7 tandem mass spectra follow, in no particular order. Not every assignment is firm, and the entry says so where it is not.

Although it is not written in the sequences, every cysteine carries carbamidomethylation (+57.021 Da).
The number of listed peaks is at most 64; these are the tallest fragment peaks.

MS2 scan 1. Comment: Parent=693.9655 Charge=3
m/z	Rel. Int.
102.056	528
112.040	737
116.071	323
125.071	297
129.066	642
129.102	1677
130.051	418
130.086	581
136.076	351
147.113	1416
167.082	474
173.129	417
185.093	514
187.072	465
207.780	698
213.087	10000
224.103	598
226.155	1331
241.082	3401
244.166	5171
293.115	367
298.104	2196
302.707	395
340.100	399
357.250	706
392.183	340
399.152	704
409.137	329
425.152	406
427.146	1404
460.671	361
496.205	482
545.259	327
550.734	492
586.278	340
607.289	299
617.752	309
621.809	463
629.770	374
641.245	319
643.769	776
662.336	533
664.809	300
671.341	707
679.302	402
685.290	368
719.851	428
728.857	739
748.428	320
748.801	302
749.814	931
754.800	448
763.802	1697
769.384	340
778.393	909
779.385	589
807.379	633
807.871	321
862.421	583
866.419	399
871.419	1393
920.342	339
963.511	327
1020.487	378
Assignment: S[Phospho]EGEVDVAAVS[Phospho]QYEVLPK
Confidence in the match: 0.90
Monoisotopic mass: 2078.8850 Da
Fragment annotation: 102.056: immonium E, 129.102: y(1)-H2O, 130.086: y(1)-NH3, 136.076: immonium Y, 147.113: y(1), 226.155: y(2)-H2O, 244.166: y(2), 357.250: y(3), 748.428: y(6), 920.342: b(9)-H2O

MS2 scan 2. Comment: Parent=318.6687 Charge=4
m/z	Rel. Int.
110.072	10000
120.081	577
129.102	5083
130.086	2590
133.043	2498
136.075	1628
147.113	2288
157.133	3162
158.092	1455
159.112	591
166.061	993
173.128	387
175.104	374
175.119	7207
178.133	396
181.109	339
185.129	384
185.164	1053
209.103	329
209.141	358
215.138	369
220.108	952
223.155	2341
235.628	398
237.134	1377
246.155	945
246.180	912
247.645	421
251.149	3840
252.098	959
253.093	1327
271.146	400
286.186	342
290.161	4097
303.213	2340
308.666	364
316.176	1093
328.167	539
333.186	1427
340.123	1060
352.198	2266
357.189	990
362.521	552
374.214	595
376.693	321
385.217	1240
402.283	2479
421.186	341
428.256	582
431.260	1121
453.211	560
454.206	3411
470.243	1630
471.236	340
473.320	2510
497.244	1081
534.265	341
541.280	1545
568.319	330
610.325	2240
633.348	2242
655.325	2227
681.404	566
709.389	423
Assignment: SVHDSLCAVKR
Confidence in the match: 0.99
Monoisotopic mass: 1270.6452 Da
Fragment annotation: 110.072: immonium H, 133.043: immonium C(cam), 158.092: y(1)-NH3, 159.112: a(2), 175.119: y(1), 286.186: y(2)-NH3, 303.213: y(2), 308.666: y(5)-NH3^2, 340.123: int HDS, 362.521: y(9)^3, 402.283: y(3), 421.186: b(4)-H2O, 453.211: int HDSL, 473.320: y(4), 633.348: y(5)

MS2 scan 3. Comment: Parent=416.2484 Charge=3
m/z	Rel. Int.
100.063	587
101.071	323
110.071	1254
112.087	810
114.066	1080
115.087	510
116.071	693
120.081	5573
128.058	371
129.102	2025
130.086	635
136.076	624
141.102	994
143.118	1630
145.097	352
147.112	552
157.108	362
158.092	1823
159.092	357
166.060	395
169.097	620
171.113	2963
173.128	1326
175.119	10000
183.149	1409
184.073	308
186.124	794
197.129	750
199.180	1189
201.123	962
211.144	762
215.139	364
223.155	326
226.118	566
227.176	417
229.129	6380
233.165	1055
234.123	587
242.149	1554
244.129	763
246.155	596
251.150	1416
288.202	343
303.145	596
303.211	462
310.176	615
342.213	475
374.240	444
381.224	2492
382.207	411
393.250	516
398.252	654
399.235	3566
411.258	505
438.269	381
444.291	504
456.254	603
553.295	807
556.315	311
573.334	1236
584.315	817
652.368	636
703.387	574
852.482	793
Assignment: APLLSLVDKYK
Confidence in the match: 0.90
Monoisotopic mass: 1245.7333 Da
Fragment annotation: 129.102: y(1)-H2O, 130.086: y(1)-NH3, 136.076: immonium Y, 141.102: a(2), 147.112: y(1), 169.097: b(2), 310.176: y(2), 438.269: y(3), 553.295: y(4), 652.368: y(5), 852.482: y(7)

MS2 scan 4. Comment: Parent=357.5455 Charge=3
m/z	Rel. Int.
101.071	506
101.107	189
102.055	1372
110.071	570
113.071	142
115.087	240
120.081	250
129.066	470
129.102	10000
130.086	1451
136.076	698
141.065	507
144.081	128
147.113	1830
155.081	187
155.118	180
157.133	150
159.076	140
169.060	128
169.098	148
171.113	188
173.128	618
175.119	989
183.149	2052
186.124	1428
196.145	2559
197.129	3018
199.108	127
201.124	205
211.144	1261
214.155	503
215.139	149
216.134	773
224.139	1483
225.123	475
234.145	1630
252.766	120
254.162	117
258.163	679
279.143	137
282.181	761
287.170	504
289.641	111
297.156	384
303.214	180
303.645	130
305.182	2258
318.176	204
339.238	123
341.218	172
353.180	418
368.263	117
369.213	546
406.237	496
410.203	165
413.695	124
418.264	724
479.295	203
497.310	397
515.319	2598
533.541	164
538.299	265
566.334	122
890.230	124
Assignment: QLEGKPIASK
Confidence in the match: 0.99
Monoisotopic mass: 1069.6132 Da
Fragment annotation: 101.071: a(1), 101.107: immonium K, 102.055: immonium E, 129.102: y(1)-H2O, 130.086: y(1)-NH3, 147.113: y(1), 201.124: y(4)-NH3^2, 214.155: a(2), 216.134: y(2)-H2O, 224.139: b(2)-H2O, 225.123: b(2)-NH3, 234.145: y(2), 258.163: y(5)^2, 282.181: int PIA, 287.170: y(3)-H2O, 305.182: y(3), 318.176: b(6)-H2O^2, 339.238: int KPI, 353.180: b(3)-H2O, 369.213: int PIAS, 406.237: y(8)-H2O^2, 410.203: b(4)-H2O, 418.264: y(4), 497.310: y(5)-H2O, 515.319: y(5), 538.299: b(5)-H2O

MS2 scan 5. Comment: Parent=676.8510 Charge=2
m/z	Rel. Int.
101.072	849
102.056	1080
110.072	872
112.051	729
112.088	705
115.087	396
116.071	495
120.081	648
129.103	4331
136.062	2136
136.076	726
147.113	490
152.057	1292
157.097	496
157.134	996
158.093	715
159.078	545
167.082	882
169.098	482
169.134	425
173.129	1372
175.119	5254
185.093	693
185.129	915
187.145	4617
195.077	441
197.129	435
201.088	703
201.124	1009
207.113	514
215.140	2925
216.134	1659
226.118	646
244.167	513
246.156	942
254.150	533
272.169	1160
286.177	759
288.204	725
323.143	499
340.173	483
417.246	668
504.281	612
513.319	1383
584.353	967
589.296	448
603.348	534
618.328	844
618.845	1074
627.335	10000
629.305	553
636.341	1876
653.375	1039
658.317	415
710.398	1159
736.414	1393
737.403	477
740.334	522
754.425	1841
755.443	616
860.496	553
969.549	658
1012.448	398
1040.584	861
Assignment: TLASKTS[Phospho]APQLR
Confidence in the match: 0.85
Competing matches: TLASKT[Phospho]SAPQLR (0.15)
Same sequence; the site is what is uncertain.
Monoisotopic mass: 1351.6861 Da
Fragment annotation, taking the likeliest candidate: 101.072: immonium Q, 112.088: immonium R-NH3, 158.093: y(1)-NH3, 175.119: y(1), 187.145: a(2), 197.129: b(2)-H2O, 215.140: b(2), 286.177: b(3), 288.204: y(2), 513.319: y(4), 584.353: y(5), 653.375: y(6)-H3PO4, 754.425: y(7)-H3PO4, 969.549: y(9)-H3PO4, 1040.584: y(10)-H3PO4

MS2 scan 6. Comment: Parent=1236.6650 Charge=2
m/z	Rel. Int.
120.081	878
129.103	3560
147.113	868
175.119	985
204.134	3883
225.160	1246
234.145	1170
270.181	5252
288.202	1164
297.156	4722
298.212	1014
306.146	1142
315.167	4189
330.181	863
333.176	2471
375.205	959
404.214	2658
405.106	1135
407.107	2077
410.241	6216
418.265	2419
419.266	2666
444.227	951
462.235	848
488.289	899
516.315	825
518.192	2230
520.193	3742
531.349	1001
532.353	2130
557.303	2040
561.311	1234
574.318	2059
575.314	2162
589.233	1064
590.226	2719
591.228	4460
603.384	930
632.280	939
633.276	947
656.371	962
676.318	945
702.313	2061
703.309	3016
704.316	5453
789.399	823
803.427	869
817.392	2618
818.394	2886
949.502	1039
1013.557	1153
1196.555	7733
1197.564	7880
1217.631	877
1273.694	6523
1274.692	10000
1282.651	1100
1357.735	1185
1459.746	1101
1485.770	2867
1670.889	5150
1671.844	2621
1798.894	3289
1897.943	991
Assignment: GVIFSAVQGQGATSRPLGTAGLAEGK
Confidence in the match: 0.90
Monoisotopic mass: 2471.3132 Da
Fragment annotation: 120.081: immonium F, 129.103: a(2), 147.113: y(1), 204.134: y(2), 270.181: b(3), 306.146: int FSA, 315.167: y(3)-H2O, 333.176: y(3), 404.214: y(4), 557.303: b(6)-H2O, 574.318: y(6), 575.314: b(6), 656.371: b(7)-H2O, 803.427: y(9), 949.502: y(20)^2, 1013.557: y(11), 1357.735: y(14), 1459.746: b(15), 1670.889: y(18)

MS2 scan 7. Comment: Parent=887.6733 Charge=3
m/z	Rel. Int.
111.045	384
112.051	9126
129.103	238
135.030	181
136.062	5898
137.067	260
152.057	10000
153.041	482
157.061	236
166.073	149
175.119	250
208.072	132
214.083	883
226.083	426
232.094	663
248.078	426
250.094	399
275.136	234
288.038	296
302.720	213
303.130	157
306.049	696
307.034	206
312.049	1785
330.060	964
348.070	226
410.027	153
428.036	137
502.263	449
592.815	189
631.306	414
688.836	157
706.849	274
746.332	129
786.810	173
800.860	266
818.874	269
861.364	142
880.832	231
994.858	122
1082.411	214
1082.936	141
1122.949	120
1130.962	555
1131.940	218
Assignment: SSGAPSTASRDENES[Phospho]EDDDEPTER
Confidence in the match: 0.45
Competing matches: SSGAPS[Phospho]TASRDENESEDDDEPTER (0.25); SSGAPSTAS[Phospho]RDENESEDDDEPTER (0.15); SSGAPST[Phospho]ASRDENESEDDDEPTER (0.10)
Same sequence; the site is what is uncertain.
Fragment annotation, taking the likeliest candidate: 157.061: b(2)-H2O, 175.119: y(1), 214.083: b(3)-H2O, 232.094: b(3), 275.136: a(4), 303.130: b(4), 502.263: y(4), 631.306: y(5), 746.332: b(9), 861.364: y(7), 1130.962: y(20)-H3PO4^2

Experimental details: Organism of origin: Neurospora crassa. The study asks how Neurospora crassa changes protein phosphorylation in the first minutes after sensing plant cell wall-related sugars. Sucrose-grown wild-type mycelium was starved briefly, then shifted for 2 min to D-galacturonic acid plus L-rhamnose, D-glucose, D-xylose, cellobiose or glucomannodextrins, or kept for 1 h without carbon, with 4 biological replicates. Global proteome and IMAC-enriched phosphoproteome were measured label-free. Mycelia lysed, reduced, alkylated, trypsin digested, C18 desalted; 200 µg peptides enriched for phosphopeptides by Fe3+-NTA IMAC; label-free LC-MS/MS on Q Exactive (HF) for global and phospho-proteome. Digest: trypsin.